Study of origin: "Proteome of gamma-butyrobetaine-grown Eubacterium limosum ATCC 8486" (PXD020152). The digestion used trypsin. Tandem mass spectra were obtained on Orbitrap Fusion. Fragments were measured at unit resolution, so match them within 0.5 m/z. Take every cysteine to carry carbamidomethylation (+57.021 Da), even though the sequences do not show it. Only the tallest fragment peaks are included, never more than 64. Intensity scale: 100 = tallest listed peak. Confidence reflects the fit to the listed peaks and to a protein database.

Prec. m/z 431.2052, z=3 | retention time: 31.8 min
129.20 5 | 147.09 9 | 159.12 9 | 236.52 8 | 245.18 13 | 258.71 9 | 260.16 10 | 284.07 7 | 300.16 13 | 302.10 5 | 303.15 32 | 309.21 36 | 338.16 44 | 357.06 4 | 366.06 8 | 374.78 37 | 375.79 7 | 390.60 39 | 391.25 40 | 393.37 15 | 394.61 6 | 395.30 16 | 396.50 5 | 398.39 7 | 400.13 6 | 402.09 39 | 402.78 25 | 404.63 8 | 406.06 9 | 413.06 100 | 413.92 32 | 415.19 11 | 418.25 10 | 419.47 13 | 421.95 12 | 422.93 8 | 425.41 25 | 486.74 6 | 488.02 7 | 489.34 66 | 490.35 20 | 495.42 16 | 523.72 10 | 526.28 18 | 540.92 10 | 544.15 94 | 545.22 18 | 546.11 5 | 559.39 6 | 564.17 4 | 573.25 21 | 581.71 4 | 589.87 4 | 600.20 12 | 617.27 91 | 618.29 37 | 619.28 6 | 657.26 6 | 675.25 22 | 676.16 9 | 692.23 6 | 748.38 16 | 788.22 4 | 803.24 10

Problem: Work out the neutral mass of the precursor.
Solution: Evaluating 3 × (m/z − 1.00728) gives 1290.594 Da.

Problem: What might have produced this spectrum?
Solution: DGEELMQWGVK, probability 99%

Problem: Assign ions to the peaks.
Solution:
y1	147.09
imm W	159.12
y4(2+)	245.18
b3-18	284.07
b3	302.10
y3	303.15
y5(2+)	309.21
b6(2+)	338.16
y6(2+)	374.78
b7-18(2+)	393.37
b7(2+)	402.09
b4-18	413.06
b4-18+i	413.92
p-18(3+)	425.41
y4	489.34
y4+i	490.35
b8(2+)	495.42
b9(2+)	523.72
b5	544.15
b5+i	545.22
b10(2+)	573.25
y5	617.27
y5+i	618.29
b6-18	657.26
b6	675.25
b6+i	676.16
y6	748.38
b7	803.24

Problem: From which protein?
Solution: Carbon monoxide dehydrogenase (acsE, A0A0U3EME7), residues 55 to 65.

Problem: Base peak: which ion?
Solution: The annotation at m/z 413.06 is b4-18, which stands for the first 4 residues (DGEE), charge 1+ after loss of water.

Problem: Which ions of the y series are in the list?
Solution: y1, y3, y4, y5 and y6.

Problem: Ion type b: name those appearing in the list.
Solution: b3, b5, b6, b7, b8, b9 and b10.